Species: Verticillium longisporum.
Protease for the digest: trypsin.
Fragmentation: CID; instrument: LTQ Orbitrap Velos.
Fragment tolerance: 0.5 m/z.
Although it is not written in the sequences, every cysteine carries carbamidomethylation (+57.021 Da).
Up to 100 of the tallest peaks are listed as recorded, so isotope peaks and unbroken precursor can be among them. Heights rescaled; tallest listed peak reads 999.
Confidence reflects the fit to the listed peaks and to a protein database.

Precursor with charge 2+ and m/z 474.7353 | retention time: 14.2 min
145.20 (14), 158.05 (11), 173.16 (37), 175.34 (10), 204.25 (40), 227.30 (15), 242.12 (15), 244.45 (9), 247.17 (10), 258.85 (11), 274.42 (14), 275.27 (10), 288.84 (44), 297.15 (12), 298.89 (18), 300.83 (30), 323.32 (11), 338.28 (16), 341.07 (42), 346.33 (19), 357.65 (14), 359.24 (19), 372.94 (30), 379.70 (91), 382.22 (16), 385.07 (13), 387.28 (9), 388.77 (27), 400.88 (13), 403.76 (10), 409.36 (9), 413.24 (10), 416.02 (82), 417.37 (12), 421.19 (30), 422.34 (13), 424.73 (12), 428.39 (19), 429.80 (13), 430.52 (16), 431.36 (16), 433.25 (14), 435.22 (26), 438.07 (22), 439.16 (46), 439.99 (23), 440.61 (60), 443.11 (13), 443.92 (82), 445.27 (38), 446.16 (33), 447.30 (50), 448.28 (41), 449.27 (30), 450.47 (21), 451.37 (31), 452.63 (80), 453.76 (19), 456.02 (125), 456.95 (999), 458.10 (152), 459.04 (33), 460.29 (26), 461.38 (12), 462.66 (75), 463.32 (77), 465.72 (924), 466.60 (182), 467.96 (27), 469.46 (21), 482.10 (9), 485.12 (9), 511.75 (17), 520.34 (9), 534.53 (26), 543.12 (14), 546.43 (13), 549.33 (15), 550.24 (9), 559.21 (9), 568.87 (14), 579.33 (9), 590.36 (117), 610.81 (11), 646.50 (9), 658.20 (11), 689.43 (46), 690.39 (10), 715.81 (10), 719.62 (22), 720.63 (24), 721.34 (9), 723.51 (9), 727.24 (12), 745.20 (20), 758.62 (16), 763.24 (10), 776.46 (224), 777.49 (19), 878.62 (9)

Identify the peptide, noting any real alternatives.
ATSVDEAAGK (prob. 99%)

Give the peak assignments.
204.25 [y2], 590.36 [y6], 689.43 [y7], 776.46 [y8], 388.77 [y8^2+], 173.16 [b2], 379.70 [y8-H2O^2+], 465.72 [parent-H2O^2+], 690.39 [y7 iso1], 777.49 [y8 iso1]

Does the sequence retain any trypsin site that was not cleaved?
Missed sites: 0.